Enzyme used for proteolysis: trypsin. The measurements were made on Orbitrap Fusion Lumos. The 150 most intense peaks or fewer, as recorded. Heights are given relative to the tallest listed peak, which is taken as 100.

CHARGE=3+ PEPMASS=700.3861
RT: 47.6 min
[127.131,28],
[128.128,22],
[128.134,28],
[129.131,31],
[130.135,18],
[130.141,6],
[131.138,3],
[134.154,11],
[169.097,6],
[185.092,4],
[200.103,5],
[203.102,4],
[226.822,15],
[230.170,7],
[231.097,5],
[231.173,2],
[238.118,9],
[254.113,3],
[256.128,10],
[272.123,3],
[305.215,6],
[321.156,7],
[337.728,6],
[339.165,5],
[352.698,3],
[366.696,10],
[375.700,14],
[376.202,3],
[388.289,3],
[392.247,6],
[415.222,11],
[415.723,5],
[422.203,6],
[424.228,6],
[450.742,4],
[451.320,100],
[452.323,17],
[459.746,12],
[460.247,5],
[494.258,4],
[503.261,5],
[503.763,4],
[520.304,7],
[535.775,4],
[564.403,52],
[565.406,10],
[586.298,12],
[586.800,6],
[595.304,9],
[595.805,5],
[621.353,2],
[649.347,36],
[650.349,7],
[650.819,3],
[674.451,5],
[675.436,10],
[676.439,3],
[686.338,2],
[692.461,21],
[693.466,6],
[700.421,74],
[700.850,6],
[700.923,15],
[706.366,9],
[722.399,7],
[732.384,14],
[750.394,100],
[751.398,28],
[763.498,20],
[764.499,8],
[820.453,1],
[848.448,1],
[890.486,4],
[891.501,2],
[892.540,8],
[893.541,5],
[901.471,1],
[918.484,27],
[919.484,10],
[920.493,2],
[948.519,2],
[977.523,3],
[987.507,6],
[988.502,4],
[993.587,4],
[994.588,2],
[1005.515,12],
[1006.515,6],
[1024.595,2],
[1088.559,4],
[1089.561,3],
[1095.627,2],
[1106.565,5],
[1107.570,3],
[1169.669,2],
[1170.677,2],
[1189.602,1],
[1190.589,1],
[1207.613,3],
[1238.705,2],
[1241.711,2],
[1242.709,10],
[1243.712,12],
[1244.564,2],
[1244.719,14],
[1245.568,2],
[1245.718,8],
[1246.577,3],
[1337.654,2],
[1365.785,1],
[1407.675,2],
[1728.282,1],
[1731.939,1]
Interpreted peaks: 451.32 -> y1, 564.40 -> y2, 692.46 -> y3, 763.50 -> y4, 892.54 -> y5, 993.59 -> y6, 392.25 -> b1, 520.30 -> b2, 649.35 -> b3, 750.39 -> b4, 918.48 -> b6, 1005.52 -> b7, 1106.57 -> b8, 1207.61 -> b9, 674.45 -> y3-H2O, 675.44 -> y3-NH3, 732.38 -> b4-H2O, 987.51 -> b7-H2O, 1088.56 -> b8-H2O, 1189.60 -> b9-H2O, 1190.59 -> b9-NH3, 621.35 -> a3, 722.40 -> a4, 890.49 -> a6, 977.52 -> a7, 169.10 -> int PA, 185.09 -> int TT-H2O, 200.10 -> int AQ, 203.10 -> int TT, 231.10 -> int ET, 238.12 -> int PAS-H2O, 256.13 -> int PAS, 305.22 -> intact tag, 127.13 -> tag reporter, 128.13 -> tag reporter, 128.13 -> tag reporter, 129.13 -> tag reporter, 130.14 -> tag reporter, 130.14 -> tag reporter, 131.14 -> tag reporter, 134.15 -> tag reporter, 452.32 -> y1 13C, 565.41 -> y2 13C, 650.35 -> b3 13C, 676.44 -> y3-NH3 13C, 693.47 -> y3 13C, 751.40 -> b4 13C, 764.50 -> y4 13C, 893.54 -> y5 13C, 919.48 -> b6 13C, 920.49 -> b6 13C2, 988.50 -> b7-H2O 13C, 994.59 -> y6 13C, 1006.52 -> b7 13C, 1089.56 -> b8-H2O 13C, 1107.57 -> b8 13C
Hits: {"[TMTpro]-SQETPASTTEAQIK[TMTpro]": "99%"}
Modifications: a TMTpro tag on the N-terminus and a TMTpro tag on K14 | Elemental formula: C77[13C]14H153N19[15N]4O32 | Error: -1.8 ppm | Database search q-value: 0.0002 | Order not shown by the fragments: P5-A6